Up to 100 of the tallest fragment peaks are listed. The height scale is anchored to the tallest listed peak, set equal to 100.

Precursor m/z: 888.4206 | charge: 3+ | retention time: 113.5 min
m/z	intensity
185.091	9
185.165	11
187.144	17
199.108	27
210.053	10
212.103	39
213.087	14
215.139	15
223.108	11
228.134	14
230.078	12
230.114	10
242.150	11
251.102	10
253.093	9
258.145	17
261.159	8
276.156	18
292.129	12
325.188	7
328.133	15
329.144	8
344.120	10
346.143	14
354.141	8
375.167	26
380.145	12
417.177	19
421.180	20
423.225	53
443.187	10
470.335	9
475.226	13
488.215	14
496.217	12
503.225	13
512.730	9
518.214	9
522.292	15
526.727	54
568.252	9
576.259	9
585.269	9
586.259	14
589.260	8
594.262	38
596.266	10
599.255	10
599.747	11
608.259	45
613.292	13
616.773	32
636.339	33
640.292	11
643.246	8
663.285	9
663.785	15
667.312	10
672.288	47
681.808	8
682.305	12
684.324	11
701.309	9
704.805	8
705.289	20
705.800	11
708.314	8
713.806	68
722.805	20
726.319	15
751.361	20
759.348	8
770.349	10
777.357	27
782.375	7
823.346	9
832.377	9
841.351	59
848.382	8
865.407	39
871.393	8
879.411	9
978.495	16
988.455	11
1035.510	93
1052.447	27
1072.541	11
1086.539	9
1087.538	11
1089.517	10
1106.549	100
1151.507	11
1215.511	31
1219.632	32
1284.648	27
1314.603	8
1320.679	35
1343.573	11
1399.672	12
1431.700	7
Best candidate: PTM(ox)AATHDPNYQTLAGLNDNVFEK 0.90
Elemental formula: C115H175N31O40S; Share of listed intensity explained: 73%; Neutral mass: 2662.240 Da
Ion assignments:
185.091  internal-DP-CO
187.144  internal-TL-CO
199.108  b(2)+
212.103  internal-PN
213.087  internal-DP
215.139  internal-TL
228.134  internal-LN
230.078  internal-ND
230.114  internal-QT
242.150  internal-LAG
253.093  internal-HD
258.145  y(2)-H2O+
276.156  y(2)+
292.129  internal-YQ
328.133  b(3)-H2O+
329.144  internal-DNV
344.120  internal-NDN
346.143  b(3)+
354.141  internal-THD
375.167  internal-PNY
417.177  b(4)+
421.180  b(8)++
423.225  y(3)+
443.187  internal-NDNV
488.215  b(5)+
503.225  internal-PNYQ
518.214  b(10)-NH3++
522.292  y(4)+
526.727  b(10)++
589.260  b(6)+
599.255  b(11)-H2O++
599.747  b(11)-NH3++
608.259  b(11)++
636.339  y(5)+
663.285  b(12)-H2O++
672.288  b(12)++
708.314  b(7)-H2O+
713.806  b(13)-H2O++
722.805  b(13)++
726.319  b(7)+
751.361  y(6)+
770.349  b(14)-H2O++
777.357  b(8)-CH4SO+
823.346  b(8)-H2O+
841.351  b(8)+
848.382  y(7)-NH3+
865.407  y(7)+
978.495  y(8)+
988.455  b(10)-CH4SO+
1035.510  y(9)+
1052.447  b(10)+
1089.517  y(10)-NH3+
1106.549  y(10)+
1151.507  b(11)-CH4SO+
1215.511  b(11)+
1219.632  y(11)+
1320.679  y(12)+
1343.573  b(12)+
1431.700  y(13)-NH3+

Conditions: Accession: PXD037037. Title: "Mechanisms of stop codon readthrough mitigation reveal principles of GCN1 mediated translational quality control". Species listed for the study: Caenorhabditis elegans and Homo sapiens. The proteins had been digested by trypsin. Setup: Q Exactive HF, HCD.